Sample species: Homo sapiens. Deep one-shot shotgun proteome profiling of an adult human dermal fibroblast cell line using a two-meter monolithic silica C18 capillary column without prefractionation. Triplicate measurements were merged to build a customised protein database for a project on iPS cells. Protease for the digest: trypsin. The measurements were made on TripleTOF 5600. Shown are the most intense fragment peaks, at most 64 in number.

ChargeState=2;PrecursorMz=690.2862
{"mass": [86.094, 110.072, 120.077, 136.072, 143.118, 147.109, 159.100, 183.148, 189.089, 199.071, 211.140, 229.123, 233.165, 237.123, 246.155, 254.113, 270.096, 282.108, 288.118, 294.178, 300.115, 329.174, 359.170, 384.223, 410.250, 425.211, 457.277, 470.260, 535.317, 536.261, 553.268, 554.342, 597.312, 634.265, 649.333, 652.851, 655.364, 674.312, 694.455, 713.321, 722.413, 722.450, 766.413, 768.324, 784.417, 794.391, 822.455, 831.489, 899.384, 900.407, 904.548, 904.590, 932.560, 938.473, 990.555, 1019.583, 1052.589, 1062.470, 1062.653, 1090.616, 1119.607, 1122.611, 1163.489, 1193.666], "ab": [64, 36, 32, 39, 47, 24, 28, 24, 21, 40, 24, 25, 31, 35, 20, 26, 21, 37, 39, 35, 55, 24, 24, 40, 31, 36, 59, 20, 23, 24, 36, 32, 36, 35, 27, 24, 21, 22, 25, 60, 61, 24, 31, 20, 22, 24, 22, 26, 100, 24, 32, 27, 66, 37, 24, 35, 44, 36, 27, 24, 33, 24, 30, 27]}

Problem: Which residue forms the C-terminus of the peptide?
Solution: It is lysine (K).

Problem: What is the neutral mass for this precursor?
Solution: The expression (m/z − 1.00728) × 2 evaluates to 1378.558 Da.

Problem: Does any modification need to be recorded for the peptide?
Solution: Yes, namely carbamidomethylation on C6.

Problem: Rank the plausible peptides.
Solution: DTTYWC[Carbamidomethyl]QMFK [confident, 99%]

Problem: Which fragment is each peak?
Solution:
Y immonium	136.072
y1	147.109
a2	189.089
b2-H2O	199.071
y2	294.178
b3-H2O	300.115
y3	425.211
y4-NH3	536.261
y4	553.268
y5	713.321
y6	899.384
y7	1062.470
y8	1163.489